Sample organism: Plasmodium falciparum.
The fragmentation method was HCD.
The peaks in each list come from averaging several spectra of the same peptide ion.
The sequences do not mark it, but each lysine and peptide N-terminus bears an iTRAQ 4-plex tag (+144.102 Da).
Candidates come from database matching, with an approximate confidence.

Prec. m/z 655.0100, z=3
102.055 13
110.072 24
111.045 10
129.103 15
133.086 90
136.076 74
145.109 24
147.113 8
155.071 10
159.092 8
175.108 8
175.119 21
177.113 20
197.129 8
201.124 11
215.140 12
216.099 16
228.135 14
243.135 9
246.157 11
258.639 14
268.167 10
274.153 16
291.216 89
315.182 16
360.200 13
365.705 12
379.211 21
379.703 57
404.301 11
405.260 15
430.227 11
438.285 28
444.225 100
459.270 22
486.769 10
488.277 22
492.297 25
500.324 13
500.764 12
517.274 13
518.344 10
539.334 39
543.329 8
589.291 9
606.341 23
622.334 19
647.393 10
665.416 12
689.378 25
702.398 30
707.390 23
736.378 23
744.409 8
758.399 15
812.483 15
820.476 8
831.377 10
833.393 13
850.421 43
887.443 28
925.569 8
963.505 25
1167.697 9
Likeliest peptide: YAHLEEILNNYVNAR
Confidence: confident, 99%
PTMs: only the fixed ones
Formula: C85[13C]3H135N24[15N]O26
Intensity explained: 48%
Stretches of unproven order: Y1-A2
Peak assignments: b6++ (444.225), imm(Y) (136.076), b5++ (379.703), y7+ (850.421), b6+ (887.443), y8+ (963.505), imm(H) (110.072), intact tag (145.109), y6+ (736.378), y4+ (459.270), a3+ (488.277), b2+ (379.211), y1+ (175.119), y5+ (622.334), b4++ (315.182), b5+ (758.399), LN internal (228.135), b3++ (258.639), y3+ (360.200), y7-NH3+ (833.393), imm(E) (102.055), b7++ (500.764), LE-CO internal (215.140), y2+ (246.157), LE internal (243.135)